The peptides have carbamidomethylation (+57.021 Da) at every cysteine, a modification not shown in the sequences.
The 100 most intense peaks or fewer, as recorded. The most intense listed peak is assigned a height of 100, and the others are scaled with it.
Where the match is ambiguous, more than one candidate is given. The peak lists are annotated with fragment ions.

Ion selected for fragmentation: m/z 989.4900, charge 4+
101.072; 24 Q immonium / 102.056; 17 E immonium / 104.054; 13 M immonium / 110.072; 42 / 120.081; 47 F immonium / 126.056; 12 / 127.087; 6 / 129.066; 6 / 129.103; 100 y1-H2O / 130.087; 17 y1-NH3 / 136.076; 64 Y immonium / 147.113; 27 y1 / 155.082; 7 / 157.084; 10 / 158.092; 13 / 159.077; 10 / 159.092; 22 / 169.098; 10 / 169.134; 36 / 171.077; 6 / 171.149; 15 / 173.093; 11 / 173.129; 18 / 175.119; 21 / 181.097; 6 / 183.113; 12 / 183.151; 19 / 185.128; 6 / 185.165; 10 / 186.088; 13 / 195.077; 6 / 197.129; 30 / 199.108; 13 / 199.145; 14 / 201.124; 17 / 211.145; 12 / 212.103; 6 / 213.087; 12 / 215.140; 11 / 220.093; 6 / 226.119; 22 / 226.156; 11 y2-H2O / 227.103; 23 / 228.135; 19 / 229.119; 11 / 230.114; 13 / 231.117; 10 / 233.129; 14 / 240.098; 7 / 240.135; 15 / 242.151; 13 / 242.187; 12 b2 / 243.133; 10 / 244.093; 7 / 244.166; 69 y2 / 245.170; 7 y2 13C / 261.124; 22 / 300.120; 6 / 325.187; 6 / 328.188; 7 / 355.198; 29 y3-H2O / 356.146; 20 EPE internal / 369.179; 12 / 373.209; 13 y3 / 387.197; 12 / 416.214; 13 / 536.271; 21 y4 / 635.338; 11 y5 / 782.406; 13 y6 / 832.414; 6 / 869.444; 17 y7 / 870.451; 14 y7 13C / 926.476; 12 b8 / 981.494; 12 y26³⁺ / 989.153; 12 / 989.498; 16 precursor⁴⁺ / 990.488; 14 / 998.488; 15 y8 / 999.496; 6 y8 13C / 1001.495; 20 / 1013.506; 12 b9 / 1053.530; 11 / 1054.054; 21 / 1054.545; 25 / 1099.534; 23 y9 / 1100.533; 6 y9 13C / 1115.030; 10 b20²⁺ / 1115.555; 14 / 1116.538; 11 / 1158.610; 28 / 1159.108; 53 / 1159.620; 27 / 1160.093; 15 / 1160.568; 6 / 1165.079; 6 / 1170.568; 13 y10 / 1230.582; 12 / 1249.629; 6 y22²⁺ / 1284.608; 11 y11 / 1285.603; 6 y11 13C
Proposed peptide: LKTEPEEVSIEDSAQSDLKEVMVLNATESFVYEPK [almost certain, 99%]
Modified residues: none
Chemical formula: C173H276N40O63S
Theoretical neutral mass: 3953.9344 Da
Error: -0.9 ppm
Share of listed intensity explained: 42%
Bonds covered: 16 of 34
Protein match: Gamma-interferon-inducible protein 16 (IFI16, Q16666)
Position in protein: 560-594
Residues whose order the peaks leave open: L1-K2, T3-V8, I10-S13, A14-E20, V21-L24

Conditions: Sampled organism(s): Homo sapiens. Peptides were produced with trypsin as the protease. How were the ions fragmented? By HCD.